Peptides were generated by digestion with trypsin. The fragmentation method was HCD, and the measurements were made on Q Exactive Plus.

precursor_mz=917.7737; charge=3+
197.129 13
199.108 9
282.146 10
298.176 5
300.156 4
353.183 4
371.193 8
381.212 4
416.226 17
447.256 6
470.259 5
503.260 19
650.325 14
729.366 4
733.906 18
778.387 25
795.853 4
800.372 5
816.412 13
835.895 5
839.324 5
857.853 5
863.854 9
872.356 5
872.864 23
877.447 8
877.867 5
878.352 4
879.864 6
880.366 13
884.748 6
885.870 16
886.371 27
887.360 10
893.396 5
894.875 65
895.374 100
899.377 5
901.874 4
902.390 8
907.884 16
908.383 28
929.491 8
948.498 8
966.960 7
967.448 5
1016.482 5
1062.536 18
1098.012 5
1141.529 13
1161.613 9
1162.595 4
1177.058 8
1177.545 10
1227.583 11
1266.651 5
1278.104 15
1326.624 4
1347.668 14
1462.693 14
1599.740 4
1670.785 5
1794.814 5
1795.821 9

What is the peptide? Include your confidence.
VPTTASYVFDAHDGEVNAVQFSPGSR
P(correct): 0.99

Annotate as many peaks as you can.
mz,ion
778.387,y7+
503.260,y5+
1062.536,y10+
416.226,y4+
1278.104,y24++
650.325,y6+
1347.668,y13+
1462.693,y14+
1141.529,y21++
197.129,b2+
1227.583,y23++
282.146,int PTT-H2O
1161.613,y11+
877.447,y8+
1177.058,y22++
948.498,y9+
371.193,int PTTA
966.960,y18++
884.748,y25+++
893.396,y17++
298.176,b3+
800.372,y15++
835.895,y16++
470.259,b5+
1098.012,y20++
1670.785,y16+
1016.482,y19++
1599.740,y15+
795.853,b15++
381.212,b4-H2O+
300.156,int PTT
1326.624,y25++